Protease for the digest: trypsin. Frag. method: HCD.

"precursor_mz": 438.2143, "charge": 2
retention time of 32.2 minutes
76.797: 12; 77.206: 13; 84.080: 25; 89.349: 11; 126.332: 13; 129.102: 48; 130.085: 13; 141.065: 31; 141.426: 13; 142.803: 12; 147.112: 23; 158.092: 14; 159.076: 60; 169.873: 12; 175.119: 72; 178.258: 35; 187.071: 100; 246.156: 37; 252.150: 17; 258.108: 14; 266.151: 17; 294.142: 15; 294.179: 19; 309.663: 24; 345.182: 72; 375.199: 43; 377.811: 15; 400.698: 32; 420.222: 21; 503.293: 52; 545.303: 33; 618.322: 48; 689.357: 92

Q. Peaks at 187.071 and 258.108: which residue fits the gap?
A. Subtraction gives 71.037, which matches the residue mass of alanine (A) (71.037).

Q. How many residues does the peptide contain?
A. Peptide length = 8 residues.

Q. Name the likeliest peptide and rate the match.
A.
1. GEADKEAR | 99%

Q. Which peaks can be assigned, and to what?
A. 84.080 -> imm(K-NH3); 158.092 -> y1-NH3; 159.076 -> a2; 175.119 -> y1; 187.071 -> b2; 246.156 -> y2; 252.150 -> y4++; 258.108 -> b3; 309.663 -> y5++; 345.182 -> y6++; 375.199 -> y3; 400.698 -> y7-H2O++; 503.293 -> y4; 618.322 -> y5; 689.357 -> y6

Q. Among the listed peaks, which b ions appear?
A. b2 and b3.